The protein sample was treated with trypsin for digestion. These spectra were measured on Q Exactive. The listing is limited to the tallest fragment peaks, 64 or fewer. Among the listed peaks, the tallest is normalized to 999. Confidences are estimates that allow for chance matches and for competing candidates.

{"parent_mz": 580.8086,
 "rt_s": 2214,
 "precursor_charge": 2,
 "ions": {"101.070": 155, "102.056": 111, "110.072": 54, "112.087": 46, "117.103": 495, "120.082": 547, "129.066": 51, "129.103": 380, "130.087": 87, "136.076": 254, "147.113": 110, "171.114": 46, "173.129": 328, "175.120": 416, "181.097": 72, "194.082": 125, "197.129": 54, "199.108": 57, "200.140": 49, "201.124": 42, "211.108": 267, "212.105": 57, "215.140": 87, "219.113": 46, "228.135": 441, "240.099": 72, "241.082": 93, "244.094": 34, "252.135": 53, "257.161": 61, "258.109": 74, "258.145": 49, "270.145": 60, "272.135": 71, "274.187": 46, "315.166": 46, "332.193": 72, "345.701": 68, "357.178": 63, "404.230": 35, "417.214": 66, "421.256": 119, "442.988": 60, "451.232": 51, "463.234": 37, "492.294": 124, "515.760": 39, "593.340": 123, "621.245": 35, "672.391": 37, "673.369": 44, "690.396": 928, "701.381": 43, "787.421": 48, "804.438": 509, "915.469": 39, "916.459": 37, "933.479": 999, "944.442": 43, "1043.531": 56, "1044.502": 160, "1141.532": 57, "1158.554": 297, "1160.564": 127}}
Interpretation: VQENPTAFVR (0.99)
PTMs: none | Backbone bonds with an ion: 8 of 9 | Source protein: alpha-L-fucosidase (FUT82_15445, A0AAE6M8P7) | Measured neutral mass: 1159.603 Da | Residues the ladder does not order: V1-Q2
Peaks accounted for:
* 175.120 = y1
* 274.187 = y2
* 421.256 = y3
* 492.294 = y4
* 593.340 = y5
* 690.396 = y6
* 345.701 = y6++
* 804.438 = y7
* 933.479 = y8
* 228.135 = b2
* 357.178 = b3
* 257.161 = y2-NH3
* 404.230 = y3-NH3
* 672.391 = y6-H2O
* 673.369 = y6-NH3
* 915.469 = y8-H2O
* 916.459 = y8-NH3
* 1043.531 = y9-H2O
* 211.108 = b2-NH3
* 200.140 = a2
* 171.114 = internal PT-CO
* 181.097 = internal PT-H2O
* 199.108 = internal PT
* 212.105 = internal NP
* 219.113 = internal AF
* 240.099 = internal QE-H2O
* 244.094 = internal EN
* 252.135 = internal PTA-H2O
* 258.109 = internal QE
* 270.145 = internal PTA
* 417.214 = internal PTAF
* 101.070 = Q immonium
* 102.056 = E immonium
* 112.087 = R-NH3 immonium
* 120.082 = F immonium